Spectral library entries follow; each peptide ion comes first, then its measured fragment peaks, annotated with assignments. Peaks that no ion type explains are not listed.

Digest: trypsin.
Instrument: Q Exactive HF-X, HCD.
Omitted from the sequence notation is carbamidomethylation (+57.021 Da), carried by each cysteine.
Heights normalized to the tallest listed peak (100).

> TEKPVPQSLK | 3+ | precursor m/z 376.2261
129.104 84 y1-H2O
130.088 20 y1-NH3
147.115 39 y1
203.106 35 a2
213.090 6 b2-H2O
231.101 21 b2
260.201 8 y2
278.165 14 b5 2+
286.678 54 y5 2+
313.155 19 int. PQS
325.229 9 int. KPV
347.234 35 y3
359.195 6 b3
440.272 9 y8-NH3 2+
448.786 10 y8 2+
456.249 12 b4
457.284 7 y4-H2O
458.270 26 y4-NH3
475.299 17 y4
537.310 25 b5-H2O
554.338 7 y5-H2O
555.321 30 b5
572.348 100 y5
768.473 22 y7
ID confidence: high